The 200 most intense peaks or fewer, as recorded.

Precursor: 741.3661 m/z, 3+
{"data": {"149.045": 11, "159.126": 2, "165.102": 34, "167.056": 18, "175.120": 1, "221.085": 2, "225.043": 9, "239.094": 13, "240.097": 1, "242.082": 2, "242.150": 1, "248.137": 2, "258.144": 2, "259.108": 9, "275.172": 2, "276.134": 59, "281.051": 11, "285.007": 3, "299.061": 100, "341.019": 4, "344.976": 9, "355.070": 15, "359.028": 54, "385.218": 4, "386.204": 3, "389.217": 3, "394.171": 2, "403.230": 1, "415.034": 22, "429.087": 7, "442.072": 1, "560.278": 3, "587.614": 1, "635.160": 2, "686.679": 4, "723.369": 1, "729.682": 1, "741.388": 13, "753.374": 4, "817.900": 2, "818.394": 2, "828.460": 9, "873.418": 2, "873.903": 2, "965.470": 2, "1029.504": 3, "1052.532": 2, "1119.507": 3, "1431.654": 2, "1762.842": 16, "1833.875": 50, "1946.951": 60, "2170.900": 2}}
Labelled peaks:
y16: 1946.951
b2: 276.134
y15: 1833.875
y14: 1762.842
y7: 828.460
b2-NH3: 259.108
y3-H2O: 385.218
y12 2+: 753.374
b3: 389.217
y3-NH3: 386.204
b17-H2O 2+: 1029.504
a2: 248.137
y2-NH3: 258.144
y13 2+: 817.900
b16-H2O 2+: 965.470
y14-NH3 2+: 873.418
y2: 275.172
y3: 403.230
Sequence: FQIAQEENYRDPTNIQQK
How sure: 0.90
Elemental formula: C96H148N28O33; Calculated monoisotopic mass: 2221.0764 Da; Matched intensity: 39%; Source protein: Spectrin alpha chain (spc-1, Q21408); Residues: 1533-1550; Measured neutral mass: 2221.076 Da

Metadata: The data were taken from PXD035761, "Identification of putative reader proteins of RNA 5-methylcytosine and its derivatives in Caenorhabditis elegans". Sample from Caenorhabditis elegans. Experimental condition: material: whole worm lysate, RNA bait pulldown; time: gravid adult; medium: NGM plates with E. coli HB101. Protein cleavage by trypsin. What were the spectra measured on? Q Exactive. Fragments with a clear isotope pattern were recalculated as singly charged ions.